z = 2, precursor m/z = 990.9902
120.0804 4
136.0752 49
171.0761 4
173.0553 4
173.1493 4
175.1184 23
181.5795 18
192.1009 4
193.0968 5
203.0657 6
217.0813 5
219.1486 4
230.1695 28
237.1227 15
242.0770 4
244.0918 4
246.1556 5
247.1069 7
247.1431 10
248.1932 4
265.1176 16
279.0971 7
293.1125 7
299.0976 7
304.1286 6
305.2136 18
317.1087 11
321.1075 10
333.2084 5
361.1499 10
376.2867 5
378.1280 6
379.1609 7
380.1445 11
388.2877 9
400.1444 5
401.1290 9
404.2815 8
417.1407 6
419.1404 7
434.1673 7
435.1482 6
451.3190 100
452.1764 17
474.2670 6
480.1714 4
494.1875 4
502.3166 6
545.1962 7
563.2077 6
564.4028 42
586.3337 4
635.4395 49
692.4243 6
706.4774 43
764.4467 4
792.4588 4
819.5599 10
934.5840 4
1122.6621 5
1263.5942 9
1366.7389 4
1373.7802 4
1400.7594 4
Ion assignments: y1 at 451.3190, y2 at 564.4028, y3 at 635.4395, y4 at 706.4774, y5 at 819.5599, y6 at 934.5840, y8 at 1122.6621, y10 at 1400.7594, b2 at 203.0657, b4 at 317.1087, b5 at 480.1714, b3-H2O at 242.0770, b4-H2O at 299.0976, b6-H2O at 563.2077, a5 at 452.1764, int. DG at 173.0553, int. DT at 217.0813, int. YT-CO at 237.1227, int. YT-H2O at 247.1069, int. YT at 265.1176, int. YD at 279.0971, int. GGYT at 379.1609, int. TYD at 380.1445, int. DTSD at 419.1404, immonium Y at 136.0752, cleaved tag at 305.2136
Possible sequences:
- SDGGYTYDTSDLAAIK(+304.21) (confidence 99%)
Modified residues: a TMTpro tag on K16
Formula: C80[13C]7H134N18[15N]2O32
Calculated mass: 1979.9649 Da
Precursor error: +0.5 ppm
Intensity explained: 63%
Bond coverage: 11 of 15
Protein match: Arginine--tRNA ligase, cytoplasmic (Rars1, Q9D0I9)
Observed mass: 1979.966 Da

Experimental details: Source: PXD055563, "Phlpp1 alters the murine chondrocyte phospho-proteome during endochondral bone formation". The sample was sourced from Mus musculus. Recorded for this sample: material: chondrocytes; extract: total protein (unenriched); fraction: 02. Enzyme: trypsin. Mass spectrometer: Orbitrap Fusion Lumos.